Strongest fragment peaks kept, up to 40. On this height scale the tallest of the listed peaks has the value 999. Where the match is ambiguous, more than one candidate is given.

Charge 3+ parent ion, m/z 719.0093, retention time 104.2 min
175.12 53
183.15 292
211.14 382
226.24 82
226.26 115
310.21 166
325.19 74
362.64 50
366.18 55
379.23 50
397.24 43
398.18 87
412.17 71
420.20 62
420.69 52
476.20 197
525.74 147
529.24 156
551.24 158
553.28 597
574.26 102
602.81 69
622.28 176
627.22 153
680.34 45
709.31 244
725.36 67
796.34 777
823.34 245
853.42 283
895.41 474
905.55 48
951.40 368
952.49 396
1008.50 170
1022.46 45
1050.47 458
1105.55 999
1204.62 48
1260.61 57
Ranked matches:
- YPQS(+79.97)APVQVPLVSSAMMNR, probability 85%
- PYQS(+79.97)APVQVPLVSSAMMNR, probability 5%
- Y(+79.97)PQSAPVQVPLVSSAMMNR, probability 5%
Modifications: phosphorylation on S4
Formula: C90H148N25O30PS2
Bonds covered: 12 of 18
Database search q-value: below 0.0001
Precursor neutral mass: 2154.006 Da
Order taken from the database: Y1-A5, P6-V7, M17-N18
Marked peaks for the first candidate: y10 1105.55; y7 796.34; y10++ 553.28; y8 895.41; b9 1050.47; b9-H3PO4 952.49; PL internal 211.14; b8 951.40; PL-CO internal 183.15; b8-H3PO4 853.42; b7 823.34; y6 709.31; y5 622.28; y9 1008.50; VPL internal 310.21; y4 551.24; b5-H3PO4 529.24; b5 627.22; PVQ internal 325.19; y11++ 602.81; b7-H3PO4 725.36; y3 420.20; b11 1260.61; y1 175.12; y11 1204.62; PLVS internal 397.24

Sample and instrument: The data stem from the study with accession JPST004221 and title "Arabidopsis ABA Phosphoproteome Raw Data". The sample is from Arabidopsis thaliana. Conditions of this sample: strain: Col-0; genotype: wild type; material: shoot; treatment: abscisic acid (ABA); dose: 50 µM; time: 90 min; extract: phosphopeptide enrichment (HAMMOC). The proteins underwent trypsin digestion. Spectra were acquired by HCD fragmentation; the instrument was Q Exactive.